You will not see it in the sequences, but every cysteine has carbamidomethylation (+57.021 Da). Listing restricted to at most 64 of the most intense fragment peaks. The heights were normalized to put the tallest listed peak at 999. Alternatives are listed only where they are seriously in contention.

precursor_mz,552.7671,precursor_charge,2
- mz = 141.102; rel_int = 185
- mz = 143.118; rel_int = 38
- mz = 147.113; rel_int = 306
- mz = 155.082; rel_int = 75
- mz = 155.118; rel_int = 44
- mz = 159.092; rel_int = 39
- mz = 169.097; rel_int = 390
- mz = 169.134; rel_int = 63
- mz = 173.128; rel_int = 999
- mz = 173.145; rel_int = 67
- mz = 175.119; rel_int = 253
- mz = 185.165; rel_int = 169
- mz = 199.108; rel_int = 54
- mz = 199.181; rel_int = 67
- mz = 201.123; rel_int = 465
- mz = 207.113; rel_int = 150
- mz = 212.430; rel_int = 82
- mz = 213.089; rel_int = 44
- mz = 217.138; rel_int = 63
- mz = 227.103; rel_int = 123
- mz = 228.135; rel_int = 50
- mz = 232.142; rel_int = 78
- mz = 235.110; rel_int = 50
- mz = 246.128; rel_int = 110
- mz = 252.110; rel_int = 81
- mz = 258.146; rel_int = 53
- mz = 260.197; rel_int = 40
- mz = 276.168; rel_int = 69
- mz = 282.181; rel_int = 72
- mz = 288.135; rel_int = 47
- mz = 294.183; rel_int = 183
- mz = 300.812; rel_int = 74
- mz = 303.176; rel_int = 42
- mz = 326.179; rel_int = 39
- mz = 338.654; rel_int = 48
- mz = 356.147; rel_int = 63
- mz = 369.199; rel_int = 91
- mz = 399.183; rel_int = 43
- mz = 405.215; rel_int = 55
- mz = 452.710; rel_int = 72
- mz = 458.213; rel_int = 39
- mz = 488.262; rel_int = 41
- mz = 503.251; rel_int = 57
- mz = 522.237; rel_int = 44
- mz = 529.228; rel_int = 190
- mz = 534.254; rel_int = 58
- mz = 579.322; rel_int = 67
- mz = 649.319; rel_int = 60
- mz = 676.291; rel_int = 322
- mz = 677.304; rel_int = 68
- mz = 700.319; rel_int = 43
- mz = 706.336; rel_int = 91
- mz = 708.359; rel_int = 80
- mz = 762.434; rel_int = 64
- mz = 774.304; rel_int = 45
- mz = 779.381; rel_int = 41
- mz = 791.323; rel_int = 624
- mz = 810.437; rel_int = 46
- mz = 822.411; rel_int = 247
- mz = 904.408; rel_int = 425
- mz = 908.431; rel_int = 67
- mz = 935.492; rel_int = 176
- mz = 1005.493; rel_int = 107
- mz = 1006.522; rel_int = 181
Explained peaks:
y1 +R: 175.119
y2 +G: 232.142
y3 +H: 369.199
y4 +C: 529.228
y5 +F: 676.291
y5(2+): 338.654
y6 +D: 791.323
y7 +I: 904.408
y7(2+): 452.710
b2 +SL: 201.123
y6-NH3: 774.304
a2: 173.128
Sequence: SLIDFCHGR (confidence 0.99)
Modifications: only the fixed ones | Molecular formula: C47H73N15O14S | Calculated monoisotopic mass: 1103.5182 Da

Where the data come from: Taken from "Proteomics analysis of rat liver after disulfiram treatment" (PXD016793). Organism of origin: Rattus norvegicus. Conditions of this sample: strain: Sprague-Dawley; material: liver; treatment: none (standard diet alone); dose: 0 mg/kg body weight; medium: standard diet; time: 12 weeks. Digestion was done with trypsin. MS instrument: Q Exactive | fragmentation: HCD.